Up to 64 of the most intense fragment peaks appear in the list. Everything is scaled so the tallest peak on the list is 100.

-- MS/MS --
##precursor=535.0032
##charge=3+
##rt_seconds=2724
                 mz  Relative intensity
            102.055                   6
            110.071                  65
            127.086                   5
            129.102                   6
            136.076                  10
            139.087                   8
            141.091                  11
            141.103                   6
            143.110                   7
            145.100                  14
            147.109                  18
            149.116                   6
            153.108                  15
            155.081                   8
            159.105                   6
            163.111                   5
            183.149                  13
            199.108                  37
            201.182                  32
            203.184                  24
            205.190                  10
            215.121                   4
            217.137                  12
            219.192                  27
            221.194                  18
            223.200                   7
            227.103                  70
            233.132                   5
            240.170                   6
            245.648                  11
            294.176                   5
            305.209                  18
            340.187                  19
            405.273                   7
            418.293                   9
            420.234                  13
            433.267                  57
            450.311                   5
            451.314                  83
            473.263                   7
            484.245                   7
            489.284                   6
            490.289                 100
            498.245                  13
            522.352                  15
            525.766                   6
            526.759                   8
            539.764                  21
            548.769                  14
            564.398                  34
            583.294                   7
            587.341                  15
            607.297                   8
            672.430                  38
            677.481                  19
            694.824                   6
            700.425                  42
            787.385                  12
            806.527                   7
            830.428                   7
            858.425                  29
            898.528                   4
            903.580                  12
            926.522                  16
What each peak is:
451.314 → y(1) +K[+304.2054]
564.398 → y(2) +L
677.481 → y(3) +L
806.527 → y(4) +E
903.580 → y(5) +P
433.267 → b(1) +[+304.2054]-Q
490.289 → b(2) +G
587.341 → b(3) +P
700.425 → b(4) +I
926.522 → b(6) +PE
473.263 → b(2)-NH3
405.273 → a(1)
672.430 → a(4)
898.528 → a(6)
340.187 → internal-IPE
102.055 → imm E
305.209 → whole tag
Putative peptide: [+304.2054]-QGPIPELLK[+304.2054] - confident
Chemical formula: C60[13C]14H127N17[15N]2O19
Monoisotopic mass: 1601.9966 Da
Precursor mass error: -5.5 ppm
Cleavages seen: 8 of 8
Observed mass: 1601.988 Da

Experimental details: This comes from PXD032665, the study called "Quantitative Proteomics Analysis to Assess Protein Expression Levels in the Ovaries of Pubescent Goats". Taxonomy: Capra hircus. Experimental condition: strain: Anhui white goat; material: ovary; itraq mix: prepubertal and pubertal ovaries. The proteins underwent trypsin digestion. MS/MS acquired on Q Exactive HF.